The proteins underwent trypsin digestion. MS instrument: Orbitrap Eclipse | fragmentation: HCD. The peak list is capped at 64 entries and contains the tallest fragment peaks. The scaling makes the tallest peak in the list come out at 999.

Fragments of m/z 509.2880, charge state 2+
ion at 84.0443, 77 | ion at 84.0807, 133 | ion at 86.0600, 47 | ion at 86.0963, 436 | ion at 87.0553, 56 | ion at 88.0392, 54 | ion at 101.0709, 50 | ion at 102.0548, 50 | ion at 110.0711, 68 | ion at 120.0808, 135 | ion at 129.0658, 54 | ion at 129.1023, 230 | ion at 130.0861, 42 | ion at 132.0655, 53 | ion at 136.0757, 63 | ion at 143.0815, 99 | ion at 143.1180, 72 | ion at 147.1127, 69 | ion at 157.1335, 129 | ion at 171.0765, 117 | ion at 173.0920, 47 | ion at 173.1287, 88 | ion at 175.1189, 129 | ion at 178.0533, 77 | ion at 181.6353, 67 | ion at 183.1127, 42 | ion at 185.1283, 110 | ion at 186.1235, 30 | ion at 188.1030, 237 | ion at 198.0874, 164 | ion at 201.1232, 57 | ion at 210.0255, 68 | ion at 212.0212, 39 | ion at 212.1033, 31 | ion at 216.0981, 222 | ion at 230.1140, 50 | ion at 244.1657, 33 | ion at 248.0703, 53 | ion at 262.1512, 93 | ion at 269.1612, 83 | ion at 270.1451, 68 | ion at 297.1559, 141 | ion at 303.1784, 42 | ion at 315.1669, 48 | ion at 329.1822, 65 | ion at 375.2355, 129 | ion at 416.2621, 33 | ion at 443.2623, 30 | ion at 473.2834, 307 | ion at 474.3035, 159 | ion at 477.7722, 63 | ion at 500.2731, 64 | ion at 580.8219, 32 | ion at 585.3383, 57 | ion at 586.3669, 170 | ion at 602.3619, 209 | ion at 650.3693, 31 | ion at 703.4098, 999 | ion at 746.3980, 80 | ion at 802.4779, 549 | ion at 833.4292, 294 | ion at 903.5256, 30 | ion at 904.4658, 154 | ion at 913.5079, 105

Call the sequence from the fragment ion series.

The precursor has m/z 509.2880 and charge 2+, which gives a neutral mass of 1016.561 Da.

Series: y; read from: C-terminus; start: water plus a proton (19.018):
y1 175.1189: +156.1011 = R
y2 262.1512: +87.0323 = S
y3 375.2355: +113.0843 = L/I
y4 474.3035: +99.0680 = V
y5 602.3619: +128.0584 = Q
y6 703.4098: +101.0479 = T
y7 802.4779: +99.0681 = V
y8 903.5256: +101.0477 = T
Remainder from the last y ion to MH+: 114.04 = N

The b series goes from the N-terminus, and its starting value is a proton (1.007):
b2 216.0981: +215.0908 = possibly N + T, or Q + S
b3 315.1669: +99.0688 = V

NTVTQVLSR is the matched peptide, and its calculated mass is 1016.561 Da. Caveat: nothing in these steps tells L from I.

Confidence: 0.99
Fragment assignments: y1 175.1189 | y2 262.1512 | y3 375.2355 | y4 474.3035 | y5 602.3619 | y6 703.4098 | y7 802.4779 | y8 903.5256 | b2 216.0981 | b3 315.1669 | y5-NH3 585.3383 | y8-H2O++ 443.2623 | b2-H2O 198.0874 | b3-H2O 297.1559 | a1 87.0553 | a2 188.1030 | int TV-CO 173.1287 | int TV-H2O 183.1127 | int TV 201.1232 | int TQ-H2O 212.1033 | int TQ 230.1140 | int VTQ 329.1822 | imm Q-NH3 84.0443 | imm L/I 86.0963 | imm Q 101.0709